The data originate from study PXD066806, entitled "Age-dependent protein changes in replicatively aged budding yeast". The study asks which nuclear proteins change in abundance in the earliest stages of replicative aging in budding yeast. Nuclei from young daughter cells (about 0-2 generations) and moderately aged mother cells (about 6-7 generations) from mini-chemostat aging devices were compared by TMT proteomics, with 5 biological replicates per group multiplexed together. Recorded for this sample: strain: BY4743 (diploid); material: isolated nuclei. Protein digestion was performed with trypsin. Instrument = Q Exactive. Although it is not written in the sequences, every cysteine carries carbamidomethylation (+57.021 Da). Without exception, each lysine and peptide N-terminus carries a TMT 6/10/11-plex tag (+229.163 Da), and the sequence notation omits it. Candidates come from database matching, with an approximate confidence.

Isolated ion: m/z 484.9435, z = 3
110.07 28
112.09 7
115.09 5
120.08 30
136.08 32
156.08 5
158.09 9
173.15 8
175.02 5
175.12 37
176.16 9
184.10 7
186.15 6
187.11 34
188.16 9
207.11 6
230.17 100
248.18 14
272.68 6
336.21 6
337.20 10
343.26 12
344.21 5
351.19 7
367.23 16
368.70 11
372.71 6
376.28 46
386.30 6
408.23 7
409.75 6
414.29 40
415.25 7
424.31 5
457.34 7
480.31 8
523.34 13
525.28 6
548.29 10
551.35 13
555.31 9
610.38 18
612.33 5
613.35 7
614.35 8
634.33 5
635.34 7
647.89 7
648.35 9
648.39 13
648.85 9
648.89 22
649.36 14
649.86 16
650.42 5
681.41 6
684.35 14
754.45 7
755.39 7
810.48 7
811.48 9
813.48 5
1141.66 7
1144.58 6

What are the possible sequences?
* GREEAASFK [99%]

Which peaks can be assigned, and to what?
[(112.09, "imm. R-NH3"), (120.08, "imm. F"), (230.17, "intact tag"), (351.19, "b4++"), (376.28, "y1"), (523.34, "y2"), (555.31, "b3-NH3"), (610.38, "y3"), (681.41, "y4"), (684.35, "b4-NH3"), (755.39, "b5-NH3")]

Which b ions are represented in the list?
b4.

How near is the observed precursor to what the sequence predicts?
Calc. m/z 484.9452, error -3.5 ppm.

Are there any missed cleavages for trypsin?
The number of missed sites is 1: after R2.